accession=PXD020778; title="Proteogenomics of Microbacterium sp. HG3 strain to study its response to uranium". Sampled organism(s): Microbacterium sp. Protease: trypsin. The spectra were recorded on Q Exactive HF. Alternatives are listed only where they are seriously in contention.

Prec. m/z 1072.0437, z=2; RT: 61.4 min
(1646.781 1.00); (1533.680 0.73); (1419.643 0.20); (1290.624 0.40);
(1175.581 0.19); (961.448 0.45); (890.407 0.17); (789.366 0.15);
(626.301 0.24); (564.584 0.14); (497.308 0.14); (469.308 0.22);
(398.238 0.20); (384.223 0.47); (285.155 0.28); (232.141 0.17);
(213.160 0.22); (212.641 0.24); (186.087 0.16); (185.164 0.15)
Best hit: LVNGILNEDTLATYHEQGR
Confidence: 99%
Modifications: none; Monoisotopic mass: 2142.0705 Da; Mass error: +1.1 ppm; Matched intensity: 83%; Cleavages seen: 11 of 18; Precursor neutral mass: 2142.073 Da; Order not shown by the fragments: L1-V2, N3-G4, E8-D9, T10-L11, H15-Q17, G18-R19
Peak labels:
  185.16 a2
  186.09 int. QG
  213.16 b2
  232.14 y2
  285.16 int. NGI
  384.22 b4
  398.24 int. NGIL
  497.31 b5
  626.30 y5
  789.37 y6
  890.41 y7
  961.45 y8
  1175.58 y10
  1419.64 y12
  1533.68 y13
  1646.78 y14